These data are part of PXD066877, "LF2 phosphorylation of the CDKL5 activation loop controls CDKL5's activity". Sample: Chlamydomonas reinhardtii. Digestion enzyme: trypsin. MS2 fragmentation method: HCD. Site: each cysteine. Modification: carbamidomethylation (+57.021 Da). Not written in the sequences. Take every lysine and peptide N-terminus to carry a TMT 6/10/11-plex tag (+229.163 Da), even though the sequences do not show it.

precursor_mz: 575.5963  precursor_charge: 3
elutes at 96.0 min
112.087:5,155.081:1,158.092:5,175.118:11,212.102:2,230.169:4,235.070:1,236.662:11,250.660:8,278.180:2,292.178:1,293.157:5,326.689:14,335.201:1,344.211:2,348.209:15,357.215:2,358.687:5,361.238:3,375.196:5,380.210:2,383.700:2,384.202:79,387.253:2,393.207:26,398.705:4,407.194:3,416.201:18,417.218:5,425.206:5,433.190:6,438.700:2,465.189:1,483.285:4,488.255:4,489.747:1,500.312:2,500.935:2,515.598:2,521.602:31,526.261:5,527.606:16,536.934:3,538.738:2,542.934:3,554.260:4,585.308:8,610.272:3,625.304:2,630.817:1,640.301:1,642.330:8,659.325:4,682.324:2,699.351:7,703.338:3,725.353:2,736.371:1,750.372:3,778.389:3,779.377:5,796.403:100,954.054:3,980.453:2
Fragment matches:
- 175.118: y1+
- 417.218: y5+
- 488.255: y6+
- 585.308: y7+
- 293.157: y7++
- 642.330: y8+
- 699.351: y9+
- 796.403: y10+
- 398.705: y10++
- 344.211: b2+
- 500.312: b3+
- 250.660: b3++
- 465.189: b6++
- 158.092: y1-NH3+
- 625.304: y8-NH3+
- 682.324: y9-NH3+
- 779.377: y10-NH3+
- 980.453: y12-H3PO4+
- 483.285: b3-NH3+
- 358.687: b5-H3PO4++
- 416.201: b6-H3PO4++
- 542.934: p-H3PO4+++
- 554.260: p-CH4SO+++
- 155.081: int PG
- 212.102: int PGG
- 112.087: imm(R-NH3)
- 230.169: cleaved tag
Peptide: GGRM[+15.9949]S[+79.9663]DPGGPAGGGAR
Confidence: 99%
Modified residues: oxidation on M4 and phosphorylation on S5
Molecular formula: C62[13C]4H111N23[15N]O26PS
Calculated monoisotopic mass: 1723.7664 Da
Precursor mass error: +0.4 ppm
Intensity explained: 46%
Backbone bonds with an ion: 9 of 15
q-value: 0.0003
From protein: Uncharacterized protein (CHLRE_11g479550v5, A0A2K3D8K9)
Species: Chlamydomonas reinhardtii
Neutral mass: 1723.767 Da